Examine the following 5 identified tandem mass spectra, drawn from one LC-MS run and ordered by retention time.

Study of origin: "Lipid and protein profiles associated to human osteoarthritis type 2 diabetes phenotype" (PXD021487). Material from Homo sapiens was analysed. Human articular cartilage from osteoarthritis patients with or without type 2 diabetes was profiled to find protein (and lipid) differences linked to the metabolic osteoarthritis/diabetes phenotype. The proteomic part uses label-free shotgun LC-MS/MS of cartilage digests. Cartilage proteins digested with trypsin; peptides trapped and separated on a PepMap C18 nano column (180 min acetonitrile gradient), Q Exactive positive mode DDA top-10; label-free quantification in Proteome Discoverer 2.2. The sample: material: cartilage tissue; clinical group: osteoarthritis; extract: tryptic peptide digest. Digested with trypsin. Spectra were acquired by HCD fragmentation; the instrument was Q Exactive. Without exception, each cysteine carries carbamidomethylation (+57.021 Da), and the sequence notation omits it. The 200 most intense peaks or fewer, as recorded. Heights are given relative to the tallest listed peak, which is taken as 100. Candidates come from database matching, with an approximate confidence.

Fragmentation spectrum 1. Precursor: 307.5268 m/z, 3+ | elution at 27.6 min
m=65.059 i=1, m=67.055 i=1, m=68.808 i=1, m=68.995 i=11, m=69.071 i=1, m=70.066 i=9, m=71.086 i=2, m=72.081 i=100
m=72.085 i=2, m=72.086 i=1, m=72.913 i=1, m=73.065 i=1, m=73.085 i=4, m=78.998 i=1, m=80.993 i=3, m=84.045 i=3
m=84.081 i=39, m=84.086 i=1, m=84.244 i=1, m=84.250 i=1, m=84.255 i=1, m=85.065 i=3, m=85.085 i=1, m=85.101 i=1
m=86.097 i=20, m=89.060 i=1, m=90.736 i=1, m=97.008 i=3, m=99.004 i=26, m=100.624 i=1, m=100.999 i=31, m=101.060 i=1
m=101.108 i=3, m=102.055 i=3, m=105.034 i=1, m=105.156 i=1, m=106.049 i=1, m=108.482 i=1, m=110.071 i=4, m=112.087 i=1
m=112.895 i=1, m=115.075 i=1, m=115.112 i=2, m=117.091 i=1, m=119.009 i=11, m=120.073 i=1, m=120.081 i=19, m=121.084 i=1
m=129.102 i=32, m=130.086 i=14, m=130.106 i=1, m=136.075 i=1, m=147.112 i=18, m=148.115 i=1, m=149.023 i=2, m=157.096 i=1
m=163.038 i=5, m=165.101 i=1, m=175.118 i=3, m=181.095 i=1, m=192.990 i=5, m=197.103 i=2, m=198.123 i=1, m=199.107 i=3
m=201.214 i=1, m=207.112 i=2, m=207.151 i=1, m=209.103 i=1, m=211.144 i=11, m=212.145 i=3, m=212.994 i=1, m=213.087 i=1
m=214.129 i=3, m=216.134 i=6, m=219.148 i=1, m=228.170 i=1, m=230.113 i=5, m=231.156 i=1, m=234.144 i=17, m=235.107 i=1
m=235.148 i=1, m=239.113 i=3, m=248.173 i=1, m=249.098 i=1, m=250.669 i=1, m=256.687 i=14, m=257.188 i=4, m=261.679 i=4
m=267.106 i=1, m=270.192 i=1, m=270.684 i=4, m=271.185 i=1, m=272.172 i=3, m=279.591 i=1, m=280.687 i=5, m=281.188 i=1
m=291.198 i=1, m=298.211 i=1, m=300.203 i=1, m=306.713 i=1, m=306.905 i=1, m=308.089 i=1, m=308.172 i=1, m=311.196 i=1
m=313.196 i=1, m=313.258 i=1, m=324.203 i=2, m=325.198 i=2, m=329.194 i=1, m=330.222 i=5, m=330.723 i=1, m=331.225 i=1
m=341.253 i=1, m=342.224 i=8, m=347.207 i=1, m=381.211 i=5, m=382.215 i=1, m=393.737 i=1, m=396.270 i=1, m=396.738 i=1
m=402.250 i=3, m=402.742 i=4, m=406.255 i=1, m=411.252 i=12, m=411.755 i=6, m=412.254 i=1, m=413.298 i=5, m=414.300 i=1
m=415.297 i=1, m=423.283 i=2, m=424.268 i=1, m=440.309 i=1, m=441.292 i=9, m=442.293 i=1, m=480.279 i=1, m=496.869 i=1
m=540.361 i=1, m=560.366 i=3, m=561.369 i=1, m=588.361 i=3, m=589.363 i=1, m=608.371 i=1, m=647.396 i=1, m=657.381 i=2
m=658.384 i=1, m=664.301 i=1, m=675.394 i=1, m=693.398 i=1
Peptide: VGRKVFSK [confident, 99%]
Chemical formula: C42H73N13O10
Explained intensity: 55%
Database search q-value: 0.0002
Matched peaks:
ion	m/z
y1+	147.112
y2+	234.144
y3+	381.211
y4+	480.279
y5+	608.371
y7++	411.252
b2+	157.096
b3+	313.196
b4+	441.292
b5+	540.361
b5++	270.684
y1-NH3+	130.086
y2-H2O+	216.134
y7-H2O++	402.250
y7-NH3++	402.742
b4-H2O+	423.283
b4-NH3+	424.268
b5-H2O++	261.679
a2+	129.102
a4+	413.298
internal FS-CO	207.112
internal GR	214.129
internal KV	228.170
internal FS	235.107
internal GRK	342.224
V immonium	72.081
K-NH3 immonium	84.081
K immonium	101.108
R-NH3 immonium	112.087
F immonium	120.081
F immonium iso1	121.084
a2+ iso1	130.106
y1+ iso1	148.115
y2+ iso1	235.148
b5++ iso1	271.185
y3+ iso1	382.215
y7++ iso1	411.755
y7++ iso2	412.254
a4+ iso1	414.300
b4+ iso1	442.293

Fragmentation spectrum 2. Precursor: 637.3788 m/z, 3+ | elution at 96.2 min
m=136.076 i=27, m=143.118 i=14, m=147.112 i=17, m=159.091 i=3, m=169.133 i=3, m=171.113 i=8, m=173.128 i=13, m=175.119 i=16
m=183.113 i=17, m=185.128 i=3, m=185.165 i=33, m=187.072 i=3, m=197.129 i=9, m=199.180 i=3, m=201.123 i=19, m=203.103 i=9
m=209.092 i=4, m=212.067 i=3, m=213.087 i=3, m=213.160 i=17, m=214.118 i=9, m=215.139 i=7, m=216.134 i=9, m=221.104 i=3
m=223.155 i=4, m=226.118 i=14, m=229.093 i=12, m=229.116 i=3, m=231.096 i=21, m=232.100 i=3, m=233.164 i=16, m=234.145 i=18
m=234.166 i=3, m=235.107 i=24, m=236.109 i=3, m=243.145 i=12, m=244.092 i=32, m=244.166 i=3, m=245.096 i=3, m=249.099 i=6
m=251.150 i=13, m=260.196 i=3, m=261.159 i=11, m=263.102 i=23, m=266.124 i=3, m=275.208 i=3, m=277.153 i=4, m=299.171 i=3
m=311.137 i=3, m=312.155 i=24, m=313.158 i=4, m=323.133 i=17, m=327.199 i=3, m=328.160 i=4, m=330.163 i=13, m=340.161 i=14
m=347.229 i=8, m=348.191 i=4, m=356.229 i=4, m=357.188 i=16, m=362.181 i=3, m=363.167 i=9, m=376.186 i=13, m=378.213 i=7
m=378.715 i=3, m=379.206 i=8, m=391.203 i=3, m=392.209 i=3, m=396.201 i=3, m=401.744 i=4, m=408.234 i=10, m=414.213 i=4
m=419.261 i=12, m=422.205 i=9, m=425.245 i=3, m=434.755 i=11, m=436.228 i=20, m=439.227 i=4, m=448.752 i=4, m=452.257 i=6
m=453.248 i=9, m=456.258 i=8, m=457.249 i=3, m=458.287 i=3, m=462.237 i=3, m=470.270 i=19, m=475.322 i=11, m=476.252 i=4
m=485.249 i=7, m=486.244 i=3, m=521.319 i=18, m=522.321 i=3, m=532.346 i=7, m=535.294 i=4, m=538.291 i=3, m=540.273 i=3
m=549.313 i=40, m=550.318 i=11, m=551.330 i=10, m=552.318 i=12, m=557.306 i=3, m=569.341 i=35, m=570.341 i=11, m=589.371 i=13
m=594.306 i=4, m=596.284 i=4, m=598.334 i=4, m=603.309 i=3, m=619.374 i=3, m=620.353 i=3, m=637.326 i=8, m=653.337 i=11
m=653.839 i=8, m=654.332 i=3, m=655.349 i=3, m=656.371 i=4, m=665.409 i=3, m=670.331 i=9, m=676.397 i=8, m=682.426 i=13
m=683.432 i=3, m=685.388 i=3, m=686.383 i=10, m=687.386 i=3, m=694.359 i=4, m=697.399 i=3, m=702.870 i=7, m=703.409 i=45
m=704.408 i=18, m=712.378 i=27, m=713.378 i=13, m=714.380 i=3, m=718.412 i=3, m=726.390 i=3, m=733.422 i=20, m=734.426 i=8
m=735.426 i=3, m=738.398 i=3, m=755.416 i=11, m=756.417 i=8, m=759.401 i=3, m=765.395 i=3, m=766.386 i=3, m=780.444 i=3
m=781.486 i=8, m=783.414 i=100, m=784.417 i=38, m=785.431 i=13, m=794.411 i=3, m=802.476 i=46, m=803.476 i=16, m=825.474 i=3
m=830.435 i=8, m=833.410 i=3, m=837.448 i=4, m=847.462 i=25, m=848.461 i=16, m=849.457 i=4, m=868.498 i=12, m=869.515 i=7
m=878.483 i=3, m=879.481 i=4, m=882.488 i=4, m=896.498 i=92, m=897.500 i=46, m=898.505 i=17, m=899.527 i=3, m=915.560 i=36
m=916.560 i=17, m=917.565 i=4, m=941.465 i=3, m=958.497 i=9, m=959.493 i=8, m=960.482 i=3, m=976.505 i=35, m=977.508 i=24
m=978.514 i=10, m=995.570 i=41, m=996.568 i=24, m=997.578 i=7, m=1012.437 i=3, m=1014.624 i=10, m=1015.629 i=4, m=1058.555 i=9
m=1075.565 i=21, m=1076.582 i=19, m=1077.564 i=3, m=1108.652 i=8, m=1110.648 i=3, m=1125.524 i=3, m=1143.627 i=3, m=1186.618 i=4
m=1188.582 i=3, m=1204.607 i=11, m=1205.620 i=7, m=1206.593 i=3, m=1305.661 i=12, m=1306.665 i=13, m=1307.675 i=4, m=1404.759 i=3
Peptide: GLQHLYALVLVNNKISK [confident, 99%]
Chemical formula: C88H148N24O23
Explained intensity: 47%
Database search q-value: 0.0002
Matched peaks:
ion	m/z
y1+	147.112
y2+	234.145
y3+	347.229
y4+	475.322
y5+	589.371
y6+	703.409
y7+	802.476
y7++	401.744
y8+	915.560
y8++	458.287
y9+	1014.624
b2+	171.113
b3+	299.171
b4+	436.228
b5+	549.313
b6+	712.378
b7+	783.414
b8+	896.498
b8++	448.752
b9+	995.570
b10+	1108.652
b13++	718.412
y2-H2O+	216.134
y6-NH3+	686.383
b6-H2O+	694.359
b7-H2O+	765.395
b7-NH3+	766.386
b8-H2O+	878.483
b8-NH3+	879.481
a2+	143.118
a4+	408.234
a5+	521.319
a7+	755.416
a8+	868.498
internal VNN	328.160
internal LYA	348.191
internal NKI	356.229
internal NNK	357.188
internal LQH	379.206
internal HLY	414.213
internal VNNK	456.258
internal NNKI	470.270
internal HLYA	485.249
Y immonium	136.076
a5+ iso1	522.321
b5+ iso1	550.318
y6-NH3+ iso1	687.386
y6+ iso1	704.408
b6+ iso1	713.378
b6+ iso2	714.380
a7+ iso1	756.417
b7+ iso1	784.417
y7+ iso1	803.476
b8+ iso1	897.500
b8+ iso2	898.505
y8+ iso1	916.560
y8+ iso2	917.565
b9+ iso1	996.568
b9+ iso2	997.578
y9+ iso1	1015.629

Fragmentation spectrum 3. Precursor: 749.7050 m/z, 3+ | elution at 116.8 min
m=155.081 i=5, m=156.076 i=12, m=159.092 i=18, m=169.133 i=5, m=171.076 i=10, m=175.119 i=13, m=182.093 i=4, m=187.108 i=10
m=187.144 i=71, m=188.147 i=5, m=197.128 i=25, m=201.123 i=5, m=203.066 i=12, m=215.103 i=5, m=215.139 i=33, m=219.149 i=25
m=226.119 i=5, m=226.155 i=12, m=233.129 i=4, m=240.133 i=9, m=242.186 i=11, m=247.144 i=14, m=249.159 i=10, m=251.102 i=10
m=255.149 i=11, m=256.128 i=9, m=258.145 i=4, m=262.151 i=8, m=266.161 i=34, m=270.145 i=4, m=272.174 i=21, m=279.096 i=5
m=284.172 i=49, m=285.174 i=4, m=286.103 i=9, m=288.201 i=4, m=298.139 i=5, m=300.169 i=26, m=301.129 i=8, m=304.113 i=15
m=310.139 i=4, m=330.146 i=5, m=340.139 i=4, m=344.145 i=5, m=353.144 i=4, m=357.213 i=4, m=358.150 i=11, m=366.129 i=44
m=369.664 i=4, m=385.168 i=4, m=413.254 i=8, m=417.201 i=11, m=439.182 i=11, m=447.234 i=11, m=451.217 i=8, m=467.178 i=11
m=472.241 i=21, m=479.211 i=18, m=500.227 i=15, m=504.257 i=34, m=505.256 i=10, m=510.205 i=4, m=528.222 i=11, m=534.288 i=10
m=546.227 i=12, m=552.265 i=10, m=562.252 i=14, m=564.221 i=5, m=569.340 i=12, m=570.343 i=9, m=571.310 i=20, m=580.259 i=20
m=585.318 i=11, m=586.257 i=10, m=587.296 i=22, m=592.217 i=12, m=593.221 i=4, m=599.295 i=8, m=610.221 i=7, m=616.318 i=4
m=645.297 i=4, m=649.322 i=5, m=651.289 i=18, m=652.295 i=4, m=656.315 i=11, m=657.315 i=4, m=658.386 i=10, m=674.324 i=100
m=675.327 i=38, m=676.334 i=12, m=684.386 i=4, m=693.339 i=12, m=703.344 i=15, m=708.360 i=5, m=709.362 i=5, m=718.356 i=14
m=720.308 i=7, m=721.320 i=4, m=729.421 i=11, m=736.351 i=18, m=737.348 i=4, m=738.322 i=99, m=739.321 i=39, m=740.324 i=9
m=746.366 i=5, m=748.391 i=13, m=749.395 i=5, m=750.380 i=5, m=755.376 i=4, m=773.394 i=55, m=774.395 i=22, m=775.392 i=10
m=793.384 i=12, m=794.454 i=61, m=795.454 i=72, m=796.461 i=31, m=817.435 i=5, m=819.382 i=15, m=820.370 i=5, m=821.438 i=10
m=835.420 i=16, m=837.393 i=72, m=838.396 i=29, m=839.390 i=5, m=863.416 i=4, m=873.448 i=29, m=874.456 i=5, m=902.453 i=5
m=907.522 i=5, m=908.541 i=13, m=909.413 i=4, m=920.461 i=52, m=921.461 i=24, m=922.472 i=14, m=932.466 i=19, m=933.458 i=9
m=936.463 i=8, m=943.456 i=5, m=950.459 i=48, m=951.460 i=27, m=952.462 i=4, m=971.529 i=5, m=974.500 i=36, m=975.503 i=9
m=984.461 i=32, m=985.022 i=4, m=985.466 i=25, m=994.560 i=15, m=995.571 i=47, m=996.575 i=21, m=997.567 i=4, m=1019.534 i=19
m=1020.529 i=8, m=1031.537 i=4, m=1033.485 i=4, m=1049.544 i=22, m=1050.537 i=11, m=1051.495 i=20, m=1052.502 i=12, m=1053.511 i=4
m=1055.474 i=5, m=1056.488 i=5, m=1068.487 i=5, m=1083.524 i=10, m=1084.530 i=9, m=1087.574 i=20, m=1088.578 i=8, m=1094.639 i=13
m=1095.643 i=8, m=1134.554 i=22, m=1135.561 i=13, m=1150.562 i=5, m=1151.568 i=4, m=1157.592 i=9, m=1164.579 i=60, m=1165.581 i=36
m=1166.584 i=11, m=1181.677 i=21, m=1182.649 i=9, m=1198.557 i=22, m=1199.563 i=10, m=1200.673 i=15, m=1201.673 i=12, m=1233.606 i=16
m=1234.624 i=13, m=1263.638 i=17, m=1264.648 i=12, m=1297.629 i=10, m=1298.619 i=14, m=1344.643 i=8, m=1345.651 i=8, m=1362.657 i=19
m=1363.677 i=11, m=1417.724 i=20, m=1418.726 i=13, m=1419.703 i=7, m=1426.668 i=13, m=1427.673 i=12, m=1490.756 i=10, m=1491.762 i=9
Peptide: LTSDYLKEVDVFVSM[Oxidation]GYHK [confident, 99%]
Chemical formula: C102H155N23O32S
Explained intensity: 52%
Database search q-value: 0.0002
Matched peaks:
ion	m/z
y2+	284.172
y3+	447.234
y4+	504.257
y5+	651.289
y6+	738.322
y6++	369.664
y7+	837.393
y8+	984.461
y9+	1083.524
y10+	1198.557
y11+	1297.629
y11++	649.322
y12+	1426.668
b2+	215.139
b4+	417.201
b5+	580.259
b6+	693.339
b7+	821.438
b9+	1049.544
b10+	1164.579
b11+	1263.638
y2-H2O+	266.161
y5-CH4SO+	587.296
y6-CH4SO+	674.324
y6-H2O+	720.308
y7-CH4SO+	773.394
y7-H2O+	819.382
y7-NH3+	820.370
y8-CH4SO+	920.461
y9-CH4SO+	1019.534
y10-CH4SO+	1134.554
y13-CH4SO+	1490.756
b2-H2O+	197.128
b5-H2O+	562.252
b8-H2O+	932.466
b8-NH3+	933.458
b9-H2O+	1031.537
b15-H2O++	863.416
a2+	187.144
a5+	552.265
internal TSD-H2O	286.103
internal TSD	304.113
internal EVD	344.145
internal KEV	357.213
internal GYH	358.150
internal SDY	366.129
internal TSDY	467.178
internal KEVD	472.241
internal SDYL	479.211
internal YLKE	534.288
a2+ iso1	188.147
y2+ iso1	285.174
y4+ iso1	505.256
y5+ iso1	652.295
y6-CH4SO+ iso1	675.327
y6-CH4SO+ iso2	676.334
y6+ iso1	739.321
y6+ iso2	740.324
y7-CH4SO+ iso1	774.395
y7-CH4SO+ iso2	775.392
y7+ iso1	838.396
y8-CH4SO+ iso1	921.461
y8-CH4SO+ iso2	922.472
y8+ iso1	985.466
y9-CH4SO+ iso1	1020.529
y9+ iso1	1084.530
y10-CH4SO+ iso1	1135.561
b10+ iso1	1165.581
b10+ iso2	1166.584
y10+ iso1	1199.563
b11+ iso1	1264.648
y12+ iso1	1427.673
y13-CH4SO+ iso1	1491.762
Apparently also in the isolation window: WLLLTGISAQQNR, 2+, precursor 750.42. Ions: y1+ 175.119, b2+ 300.169, b3+ 413.254, y5+ 616.318, y6+ 703.344, y8+ 873.448, y9+ 974.500, y11+ 1200.673

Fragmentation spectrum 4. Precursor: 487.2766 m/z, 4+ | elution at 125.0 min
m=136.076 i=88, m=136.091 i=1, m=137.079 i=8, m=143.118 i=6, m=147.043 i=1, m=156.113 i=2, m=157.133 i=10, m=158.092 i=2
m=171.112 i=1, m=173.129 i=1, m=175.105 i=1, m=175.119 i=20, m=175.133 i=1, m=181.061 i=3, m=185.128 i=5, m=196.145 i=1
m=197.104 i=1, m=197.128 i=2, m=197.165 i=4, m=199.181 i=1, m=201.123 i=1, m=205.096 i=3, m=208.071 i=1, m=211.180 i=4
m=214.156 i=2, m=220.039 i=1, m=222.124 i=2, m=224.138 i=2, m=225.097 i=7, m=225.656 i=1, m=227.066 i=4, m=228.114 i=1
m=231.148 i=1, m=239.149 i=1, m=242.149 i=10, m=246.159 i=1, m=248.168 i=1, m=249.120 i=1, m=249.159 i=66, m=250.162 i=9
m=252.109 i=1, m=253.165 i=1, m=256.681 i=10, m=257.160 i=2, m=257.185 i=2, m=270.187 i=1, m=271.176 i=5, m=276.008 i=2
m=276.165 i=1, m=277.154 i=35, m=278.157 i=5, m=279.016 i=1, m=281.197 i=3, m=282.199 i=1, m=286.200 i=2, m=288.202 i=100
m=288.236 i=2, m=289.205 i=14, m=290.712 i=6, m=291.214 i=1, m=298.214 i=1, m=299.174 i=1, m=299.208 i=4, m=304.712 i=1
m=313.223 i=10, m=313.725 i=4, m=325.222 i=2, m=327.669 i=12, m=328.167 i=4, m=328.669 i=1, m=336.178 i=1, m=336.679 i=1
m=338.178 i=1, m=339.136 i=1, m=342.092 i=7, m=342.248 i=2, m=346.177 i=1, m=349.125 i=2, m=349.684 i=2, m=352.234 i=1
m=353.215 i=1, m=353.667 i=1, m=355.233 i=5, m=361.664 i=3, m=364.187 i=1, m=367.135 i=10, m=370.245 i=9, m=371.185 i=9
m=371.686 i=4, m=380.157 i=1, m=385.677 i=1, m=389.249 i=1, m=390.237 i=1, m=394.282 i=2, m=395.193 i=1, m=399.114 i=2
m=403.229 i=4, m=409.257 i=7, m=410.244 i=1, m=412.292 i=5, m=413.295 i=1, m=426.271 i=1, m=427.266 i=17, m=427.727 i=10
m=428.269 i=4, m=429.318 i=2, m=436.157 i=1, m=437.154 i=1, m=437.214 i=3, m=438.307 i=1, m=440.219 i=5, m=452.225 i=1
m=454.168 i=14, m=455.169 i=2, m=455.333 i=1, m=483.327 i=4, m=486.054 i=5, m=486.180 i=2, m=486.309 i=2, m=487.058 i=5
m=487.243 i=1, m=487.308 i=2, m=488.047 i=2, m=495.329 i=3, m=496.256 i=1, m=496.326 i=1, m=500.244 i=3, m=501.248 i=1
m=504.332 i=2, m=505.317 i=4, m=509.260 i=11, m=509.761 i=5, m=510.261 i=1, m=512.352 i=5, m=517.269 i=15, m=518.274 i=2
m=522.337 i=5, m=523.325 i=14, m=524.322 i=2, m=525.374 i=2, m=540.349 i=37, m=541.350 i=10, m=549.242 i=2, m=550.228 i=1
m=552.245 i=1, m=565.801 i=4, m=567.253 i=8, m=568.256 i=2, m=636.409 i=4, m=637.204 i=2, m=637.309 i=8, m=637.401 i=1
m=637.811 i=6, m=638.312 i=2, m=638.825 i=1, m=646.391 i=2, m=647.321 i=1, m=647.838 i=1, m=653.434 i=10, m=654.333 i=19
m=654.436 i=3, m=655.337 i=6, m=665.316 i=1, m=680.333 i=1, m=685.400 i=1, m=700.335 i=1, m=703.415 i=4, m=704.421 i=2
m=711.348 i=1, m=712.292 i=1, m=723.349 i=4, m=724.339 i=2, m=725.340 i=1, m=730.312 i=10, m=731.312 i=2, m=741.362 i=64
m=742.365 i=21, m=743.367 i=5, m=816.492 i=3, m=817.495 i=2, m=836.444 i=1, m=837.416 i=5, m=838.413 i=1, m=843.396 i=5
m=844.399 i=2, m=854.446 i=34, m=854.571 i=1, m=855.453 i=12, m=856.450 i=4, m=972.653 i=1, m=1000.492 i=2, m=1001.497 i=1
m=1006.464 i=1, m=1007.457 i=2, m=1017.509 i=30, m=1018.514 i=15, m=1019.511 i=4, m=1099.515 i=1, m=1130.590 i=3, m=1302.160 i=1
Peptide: GLKQLIYLYLSHNDIR [confident, 99%]
Chemical formula: C90H144N24O24
Explained intensity: 78%
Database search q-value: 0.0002
Matched peaks:
ion	m/z
y1+	175.119
y2+	288.202
y3+	403.229
y4+	517.269
y5+	654.333
y5++	327.669
y6+	741.362
y6++	371.185
y7+	854.446
y7++	427.727
y8+	1017.509
y8++	509.260
y9+	1130.590
y9++	565.801
b2+	171.112
b3+	299.208
b4+	427.266
b5+	540.349
b6+	653.434
b7+	816.492
y1-NH3+	158.092
y2-NH3+	271.176
y2-NH3++	136.091
y4-NH3+	500.244
y5-NH3+	637.309
y6-H2O+	723.349
y6-NH3+	724.339
y7-NH3+	837.416
b3-H2O+	281.197
b4-H2O+	409.257
b5-H2O+	522.337
b5-NH3+	523.325
b6-NH3+	636.409
a2+	143.118
a5+	512.352
internal LS-CO	173.129
internal SH-CO	197.104
internal LS	201.123
internal QL-CO	214.156
internal SH	225.097
internal QL	242.149
internal IY-CO	249.159
internal HN	252.109
internal KQ	257.160
internal IY	277.154
internal YLS-H2O	346.177
internal QLI	355.233
internal YLS	364.187
internal HND	367.135
internal LKQ	370.245
internal LIY	390.237
internal YLY	440.219
internal LSHN	452.225
internal SHND	454.168
internal LKQL	483.327
internal YLSH	501.248
Y immonium	136.076
Y immonium iso1	137.079
internal IY-CO iso1	250.162
internal IY iso1	278.157
b3-H2O+ iso1	282.199
y2+ iso1	289.205
y5++ iso1	328.167
y5++ iso2	328.669
y6++ iso1	371.686
b4+ iso1	428.269
internal SHND iso1	455.169
y8++ iso1	509.761
y8++ iso2	510.261
y4+ iso1	518.274
b5+ iso1	541.350
y5-NH3+ iso1	638.312
b6+ iso1	654.436
y5+ iso1	655.337
y6-NH3+ iso1	725.340
y6+ iso1	742.365
y6+ iso2	743.367
b7+ iso1	817.495
y7-NH3+ iso1	838.413
y7+ iso1	855.453
y7+ iso2	856.450
y8+ iso1	1018.514
y8+ iso2	1019.511

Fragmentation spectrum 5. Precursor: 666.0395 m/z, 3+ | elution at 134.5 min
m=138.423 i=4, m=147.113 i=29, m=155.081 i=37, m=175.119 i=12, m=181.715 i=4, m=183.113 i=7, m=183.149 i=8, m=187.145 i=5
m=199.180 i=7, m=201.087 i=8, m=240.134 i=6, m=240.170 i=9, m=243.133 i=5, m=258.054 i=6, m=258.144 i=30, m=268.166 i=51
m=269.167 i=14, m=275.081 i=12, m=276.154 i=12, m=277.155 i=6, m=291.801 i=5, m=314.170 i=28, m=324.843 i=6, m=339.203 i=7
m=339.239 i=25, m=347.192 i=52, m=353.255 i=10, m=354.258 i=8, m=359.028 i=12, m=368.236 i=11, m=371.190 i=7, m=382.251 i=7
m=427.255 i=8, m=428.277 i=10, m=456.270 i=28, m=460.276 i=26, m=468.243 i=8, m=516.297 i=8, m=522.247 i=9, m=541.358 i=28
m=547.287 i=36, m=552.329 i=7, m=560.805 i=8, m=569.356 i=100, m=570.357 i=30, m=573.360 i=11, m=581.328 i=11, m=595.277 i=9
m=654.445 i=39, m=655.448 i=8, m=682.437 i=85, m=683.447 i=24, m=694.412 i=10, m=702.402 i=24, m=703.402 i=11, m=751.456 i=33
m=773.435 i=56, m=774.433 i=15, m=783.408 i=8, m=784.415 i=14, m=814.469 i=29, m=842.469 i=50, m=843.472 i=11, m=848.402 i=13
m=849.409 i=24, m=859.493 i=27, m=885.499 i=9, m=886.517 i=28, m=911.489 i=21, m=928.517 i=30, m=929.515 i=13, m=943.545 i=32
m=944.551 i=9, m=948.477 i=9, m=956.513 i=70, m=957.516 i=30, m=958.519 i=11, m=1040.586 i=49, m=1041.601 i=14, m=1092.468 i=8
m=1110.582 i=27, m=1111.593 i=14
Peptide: RWLLLCNPGLAELIAEK [confident, 99%]
Chemical formula: C91H150N24O24S
Explained intensity: 77%
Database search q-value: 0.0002
Matched peaks:
ion	m/z
y1+	147.113
y2+	276.154
y3+	347.192
y4+	460.276
y5+	573.360
y6+	702.402
y7+	773.435
y8+	886.517
y9+	943.545
y10+	1040.586
b3+	456.270
b4+	569.356
b5+	682.437
b6+	842.469
b7+	956.513
b9+	1110.582
y2-H2O+	258.144
y16-H2O++	911.489
b4-NH3+	552.329
b9-NH3++	547.287
a3+	428.277
a4+	541.358
a5+	654.445
a6+	814.469
a7+	928.517
internal PG	155.081
internal AE	201.087
internal EL	243.133
internal PGL	268.166
internal CN	275.081
internal LAE	314.170
internal PGLA	339.203
internal GLAE	371.190
internal LAEL	427.255
internal PGLAE	468.243
internal PGLAEL	581.328
internal PGL iso1	269.167
b4+ iso1	570.357
a5+ iso1	655.448
y6+ iso1	703.402
y7+ iso1	774.433
b6+ iso1	843.472
a7+ iso1	929.515
y9+ iso1	944.551
b7+ iso1	957.516
b7+ iso2	958.519
b9+ iso1	1111.593